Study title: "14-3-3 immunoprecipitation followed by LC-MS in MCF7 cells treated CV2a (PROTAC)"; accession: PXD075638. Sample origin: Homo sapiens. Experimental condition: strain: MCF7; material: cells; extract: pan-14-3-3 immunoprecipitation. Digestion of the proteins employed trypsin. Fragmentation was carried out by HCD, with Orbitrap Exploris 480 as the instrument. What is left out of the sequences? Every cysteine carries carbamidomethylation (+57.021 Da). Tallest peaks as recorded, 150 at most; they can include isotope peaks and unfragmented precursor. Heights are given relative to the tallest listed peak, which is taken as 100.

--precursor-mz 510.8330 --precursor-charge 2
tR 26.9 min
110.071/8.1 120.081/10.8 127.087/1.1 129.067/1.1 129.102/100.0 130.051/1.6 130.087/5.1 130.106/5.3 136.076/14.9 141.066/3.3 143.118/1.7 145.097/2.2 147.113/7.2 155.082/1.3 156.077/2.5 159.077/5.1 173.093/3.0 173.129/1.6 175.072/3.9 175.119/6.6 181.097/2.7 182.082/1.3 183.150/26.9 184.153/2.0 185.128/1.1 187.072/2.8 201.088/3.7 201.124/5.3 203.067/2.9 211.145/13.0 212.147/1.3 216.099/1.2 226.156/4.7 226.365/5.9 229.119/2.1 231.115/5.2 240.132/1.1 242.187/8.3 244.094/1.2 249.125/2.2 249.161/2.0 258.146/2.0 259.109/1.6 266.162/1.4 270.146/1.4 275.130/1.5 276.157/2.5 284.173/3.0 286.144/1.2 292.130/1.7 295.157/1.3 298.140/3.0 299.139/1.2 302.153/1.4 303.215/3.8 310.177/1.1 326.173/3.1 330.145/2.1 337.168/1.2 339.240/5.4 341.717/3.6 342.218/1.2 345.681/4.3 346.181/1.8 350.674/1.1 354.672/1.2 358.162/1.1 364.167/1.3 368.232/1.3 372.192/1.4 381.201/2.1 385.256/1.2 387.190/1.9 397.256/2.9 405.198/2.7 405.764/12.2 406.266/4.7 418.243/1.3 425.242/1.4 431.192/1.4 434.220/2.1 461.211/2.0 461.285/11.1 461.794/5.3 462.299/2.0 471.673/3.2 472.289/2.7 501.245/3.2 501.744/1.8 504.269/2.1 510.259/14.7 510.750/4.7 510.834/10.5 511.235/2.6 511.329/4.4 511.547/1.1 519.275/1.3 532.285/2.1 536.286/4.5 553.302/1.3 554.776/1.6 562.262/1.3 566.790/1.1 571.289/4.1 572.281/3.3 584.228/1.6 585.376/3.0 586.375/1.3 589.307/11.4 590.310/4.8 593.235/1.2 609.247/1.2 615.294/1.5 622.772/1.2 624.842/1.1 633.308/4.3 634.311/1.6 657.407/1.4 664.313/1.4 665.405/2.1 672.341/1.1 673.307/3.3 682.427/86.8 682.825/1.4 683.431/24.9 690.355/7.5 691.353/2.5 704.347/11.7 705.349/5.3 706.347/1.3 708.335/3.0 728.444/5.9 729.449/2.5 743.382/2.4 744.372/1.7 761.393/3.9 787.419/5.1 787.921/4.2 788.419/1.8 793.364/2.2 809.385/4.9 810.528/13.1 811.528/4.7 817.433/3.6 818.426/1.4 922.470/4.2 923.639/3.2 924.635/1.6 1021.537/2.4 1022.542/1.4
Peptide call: PLKPLSPLR - 98%
Precursor mass error: +2.2 ppm
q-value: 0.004
Protein match: 6-phosphofructo-2-kinase/fructose-2,6-bisphosphatase 2 (PFKFB2, O60825)
Neutral mass: 1019.651 Da
Residues the ladder does not order: P1-L2, P7-L8
Fragment annotation: 175.119 y1, 385.256 y3, 472.289 y4, 585.376 y5, 682.427 y6, 341.717 y6^2+, 810.528 y7, 405.764 y7^2+, 211.145 b2, 339.240 b3, 368.232 y3-NH3, 665.405 y6-NH3, 183.150 a2, 510.834 p^2+, 184.153 a2 13C, 212.147 b2 13C, 342.218 y6^2+ 13C, 406.266 y7^2+ 13C, 586.375 y5 13C, 683.431 y6 13C, 811.528 y7 13C